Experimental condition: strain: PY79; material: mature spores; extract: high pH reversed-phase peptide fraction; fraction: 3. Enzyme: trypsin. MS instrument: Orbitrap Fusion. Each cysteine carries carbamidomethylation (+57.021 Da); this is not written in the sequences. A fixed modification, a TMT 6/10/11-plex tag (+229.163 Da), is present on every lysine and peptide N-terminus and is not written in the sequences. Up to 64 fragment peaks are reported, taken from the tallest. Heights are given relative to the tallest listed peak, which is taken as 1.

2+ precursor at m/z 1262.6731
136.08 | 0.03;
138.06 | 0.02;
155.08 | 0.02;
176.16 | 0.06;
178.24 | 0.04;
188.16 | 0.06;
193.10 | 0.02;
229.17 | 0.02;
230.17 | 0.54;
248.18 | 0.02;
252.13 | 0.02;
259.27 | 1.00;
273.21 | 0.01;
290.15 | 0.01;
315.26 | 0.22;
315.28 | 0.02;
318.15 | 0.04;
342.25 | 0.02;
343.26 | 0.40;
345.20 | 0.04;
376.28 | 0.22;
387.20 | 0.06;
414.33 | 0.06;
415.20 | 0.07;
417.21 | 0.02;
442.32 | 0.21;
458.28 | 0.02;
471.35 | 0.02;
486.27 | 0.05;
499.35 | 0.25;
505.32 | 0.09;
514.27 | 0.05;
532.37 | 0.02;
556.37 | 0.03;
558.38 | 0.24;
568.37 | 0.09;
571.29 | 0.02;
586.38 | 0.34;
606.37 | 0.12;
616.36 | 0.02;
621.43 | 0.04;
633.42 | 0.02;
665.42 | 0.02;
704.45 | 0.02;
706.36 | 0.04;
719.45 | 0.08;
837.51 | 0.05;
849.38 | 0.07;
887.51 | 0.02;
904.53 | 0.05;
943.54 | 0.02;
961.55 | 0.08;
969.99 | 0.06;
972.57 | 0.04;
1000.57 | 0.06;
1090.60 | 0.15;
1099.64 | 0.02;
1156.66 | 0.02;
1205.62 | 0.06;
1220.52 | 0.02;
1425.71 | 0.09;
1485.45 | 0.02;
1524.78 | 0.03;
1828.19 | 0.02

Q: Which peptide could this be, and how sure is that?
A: LVGSPPGYVGYDEGGQLTEK
Posterior probability: 99%

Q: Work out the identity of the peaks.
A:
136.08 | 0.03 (immonium Y);
138.06 | 0.02 (n/a);
155.08 | 0.02 (int. PG);
176.16 | 0.06 (n/a);
178.24 | 0.04 (n/a);
188.16 | 0.06 (n/a);
193.10 | 0.02 (n/a);
229.17 | 0.02 (n/a);
230.17 | 0.54 (cleaved tag);
248.18 | 0.02 (n/a);
252.13 | 0.02 (int. PPG);
259.27 | 1.00 (n/a);
273.21 | 0.01 (n/a);
290.15 | 0.01 (n/a);
315.26 | 0.22 (a1);
315.28 | 0.02 (n/a);
318.15 | 0.04 (int. PGY);
342.25 | 0.02 (n/a);
343.26 | 0.40 (b1);
345.20 | 0.04 (n/a);
376.28 | 0.22 (y1);
387.20 | 0.06 (n/a);
414.33 | 0.06 (a2);
415.20 | 0.07 (int. PPGY);
417.21 | 0.02 (int. PGYV);
442.32 | 0.21 (b2);
458.28 | 0.02 (n/a);
471.35 | 0.02 (a3);
486.27 | 0.05 (n/a);
499.35 | 0.25 (b3);
505.32 | 0.09 (y2);
514.27 | 0.05 (int. PPGYV);
532.37 | 0.02 (n/a);
556.37 | 0.03 (n/a);
558.38 | 0.24 (a4);
568.37 | 0.09 (b4-18);
571.29 | 0.02 (int. PPGYVG);
586.38 | 0.34 (b4);
606.37 | 0.12 (y3);
616.36 | 0.02 (n/a);
621.43 | 0.04 (n/a);
633.42 | 0.02 (n/a);
665.42 | 0.02 (b5-18);
704.45 | 0.02 (n/a);
706.36 | 0.04 (n/a);
719.45 | 0.08 (y4);
837.51 | 0.05 (b7);
849.38 | 0.07 (n/a);
887.51 | 0.02 (y6-17);
904.53 | 0.05 (y6);
943.54 | 0.02 (y7-18);
961.55 | 0.08 (y7);
969.99 | 0.06 (y16^2);
972.57 | 0.04 (a8);
1000.57 | 0.06 (b8);
1090.60 | 0.15 (y8);
1099.64 | 0.02 (b9);
1156.66 | 0.02 (b10);
1205.62 | 0.06 (y9);
1220.52 | 0.02 (n/a);
1425.71 | 0.09 (y11);
1485.45 | 0.02 (n/a);
1524.78 | 0.03 (y12);
1828.19 | 0.02 (n/a)

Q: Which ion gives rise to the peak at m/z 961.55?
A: m/z 961.55 is due to y7, that is, the last 7 residues (GGQLTEK), charge 1+.

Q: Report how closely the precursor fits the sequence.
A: The theoretical value, m/z 1262.6704, yields a relative error of +2.1 ppm.